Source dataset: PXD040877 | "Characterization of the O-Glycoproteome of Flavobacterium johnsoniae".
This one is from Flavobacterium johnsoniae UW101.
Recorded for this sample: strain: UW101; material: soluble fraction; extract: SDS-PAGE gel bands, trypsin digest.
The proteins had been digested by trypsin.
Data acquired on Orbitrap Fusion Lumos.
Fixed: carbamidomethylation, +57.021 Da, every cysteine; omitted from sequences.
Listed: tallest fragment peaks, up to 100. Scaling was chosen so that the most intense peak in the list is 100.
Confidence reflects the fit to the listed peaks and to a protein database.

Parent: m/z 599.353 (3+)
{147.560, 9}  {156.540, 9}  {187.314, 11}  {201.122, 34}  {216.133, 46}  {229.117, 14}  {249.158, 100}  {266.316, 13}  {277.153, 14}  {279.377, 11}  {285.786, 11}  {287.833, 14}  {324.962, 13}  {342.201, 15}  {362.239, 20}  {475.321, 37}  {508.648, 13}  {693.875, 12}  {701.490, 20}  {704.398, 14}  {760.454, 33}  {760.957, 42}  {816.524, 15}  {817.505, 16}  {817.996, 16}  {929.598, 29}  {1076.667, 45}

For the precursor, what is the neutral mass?
The expression (m/z − 1.00728) × 3 evaluates to 1795.037 Da.

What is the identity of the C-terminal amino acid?
Lysine (K).

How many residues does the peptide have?
Length: 15 residues.

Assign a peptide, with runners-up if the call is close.
1. YLDLSKFLDLLLSKK	very strong

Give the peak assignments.
a2 = 249.158, internal-SK = 216.133, y9 = 1076.667, y13(2+) 13C = 760.957, y4 = 475.321, internal-LS = 201.122, y13(2+) = 760.454, y8 = 929.598, y6 = 701.490, y3 = 362.239, internal-LDL = 342.201, internal-LD = 229.117, b2 = 277.153

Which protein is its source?
DUF2971 domain-containing protein (Fjoh_0116, A5FNR9), residues 21 to 35.